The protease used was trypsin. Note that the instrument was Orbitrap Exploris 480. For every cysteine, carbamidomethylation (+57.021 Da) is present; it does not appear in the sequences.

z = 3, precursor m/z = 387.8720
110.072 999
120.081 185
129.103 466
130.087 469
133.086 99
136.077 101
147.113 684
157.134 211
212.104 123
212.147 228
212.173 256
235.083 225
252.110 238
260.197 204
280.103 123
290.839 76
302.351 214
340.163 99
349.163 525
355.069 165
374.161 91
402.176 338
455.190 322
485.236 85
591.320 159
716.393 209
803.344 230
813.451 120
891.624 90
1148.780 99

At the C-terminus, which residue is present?
Lysine (K).

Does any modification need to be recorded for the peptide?
No, there is none to report.

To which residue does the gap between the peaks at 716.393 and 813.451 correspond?
Taking the difference yields 97.058, in agreement with proline (P), residue mass 97.053.

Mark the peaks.
147.113 -> y1 | 260.197 -> y2 | 716.393 -> y7 | 813.451 -> y8 | 212.104 -> b2 | 349.163 -> b3 | 803.344 -> b8 | 402.176 -> b8++ | 129.103 -> y1-H2O | 130.087 -> y1-NH3 | 252.110 -> NH internal | 340.163 -> PGGQ internal | 455.190 -> PGGQD internal | 110.072 -> imm. H

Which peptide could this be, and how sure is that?
PNHPGGQDVIK (0.99)

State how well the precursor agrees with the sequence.
Calculation gives m/z 387.8719, hence an error of +0.3 ppm.